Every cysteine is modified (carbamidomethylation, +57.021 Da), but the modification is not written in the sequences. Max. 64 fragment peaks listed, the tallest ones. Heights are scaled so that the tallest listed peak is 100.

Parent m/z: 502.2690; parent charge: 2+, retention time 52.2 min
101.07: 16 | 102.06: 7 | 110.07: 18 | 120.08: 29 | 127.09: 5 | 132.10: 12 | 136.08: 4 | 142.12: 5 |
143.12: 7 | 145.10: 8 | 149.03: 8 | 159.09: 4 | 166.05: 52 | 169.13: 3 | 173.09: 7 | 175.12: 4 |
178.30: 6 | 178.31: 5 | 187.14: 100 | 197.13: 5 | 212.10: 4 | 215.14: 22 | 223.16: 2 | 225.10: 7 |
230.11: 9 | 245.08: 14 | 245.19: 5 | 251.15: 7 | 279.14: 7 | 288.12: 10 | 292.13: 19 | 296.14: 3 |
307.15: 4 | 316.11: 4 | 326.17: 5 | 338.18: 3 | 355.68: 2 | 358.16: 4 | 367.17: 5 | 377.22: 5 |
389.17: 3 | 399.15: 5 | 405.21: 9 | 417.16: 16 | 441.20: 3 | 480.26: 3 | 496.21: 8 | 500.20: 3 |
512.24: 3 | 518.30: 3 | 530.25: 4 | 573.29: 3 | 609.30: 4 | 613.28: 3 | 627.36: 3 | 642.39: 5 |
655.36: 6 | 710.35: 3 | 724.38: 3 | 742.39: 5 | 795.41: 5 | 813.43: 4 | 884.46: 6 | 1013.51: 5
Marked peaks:
132.10  y1
245.19  y2
173.09  b2
288.12  b3
417.16  b4
530.25  b5
399.15  b4-18
512.24  b5-18
613.28  b6-18
145.10  a2
389.17  a4
101.07  imm Q
102.06  imm E
Best candidate: TADEITQIL
Certainty: probable, 90%
Molecular formula: C43H74N10O17
Backbone bonds with an ion: 6 of 8
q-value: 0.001
Organism: Scylla paramamosain
Measured neutral mass: 1002.523 Da
Order not fixed by the main ion series: T1-A2, T6-Q7

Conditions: The sample is from Scylla paramamosain. The sample was digested using trypsin. Spectra were recorded on Orbitrap Fusion Lumos using HCD fragmentation.